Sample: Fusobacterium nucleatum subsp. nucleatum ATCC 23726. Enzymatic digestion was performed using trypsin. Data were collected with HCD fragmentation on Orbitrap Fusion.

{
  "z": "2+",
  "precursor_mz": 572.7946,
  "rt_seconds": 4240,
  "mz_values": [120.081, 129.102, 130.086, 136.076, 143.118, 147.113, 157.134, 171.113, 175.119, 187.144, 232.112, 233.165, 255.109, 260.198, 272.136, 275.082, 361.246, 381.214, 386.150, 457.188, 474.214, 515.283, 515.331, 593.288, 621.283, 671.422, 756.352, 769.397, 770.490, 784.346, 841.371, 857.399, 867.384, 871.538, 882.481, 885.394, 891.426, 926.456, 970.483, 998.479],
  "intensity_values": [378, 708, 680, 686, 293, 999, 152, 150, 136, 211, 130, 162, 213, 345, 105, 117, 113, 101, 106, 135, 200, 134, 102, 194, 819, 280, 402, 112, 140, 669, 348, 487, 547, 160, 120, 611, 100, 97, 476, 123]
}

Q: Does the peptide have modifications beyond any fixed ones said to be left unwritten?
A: No reportable modification.

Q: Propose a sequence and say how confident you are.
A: DRMAFYTLK
Probability: 99%

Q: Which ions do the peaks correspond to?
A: 120.08 imm(F); 129.10 y1-H2O; 130.09 y1-NH3; 136.08 imm(Y); 147.11 y1; 255.11 b2-NH3; 260.20 y2; 272.14 b2; 361.25 y3; 386.15 b3-NH3; 457.19 b4-NH3; 474.21 b4; 515.28 y8++; 593.29 a5; 621.28 b5; 756.35 a6; 784.35 b6; 857.40 a7; 867.38 b7-H2O; 885.39 b7; 970.48 a8; 998.48 b8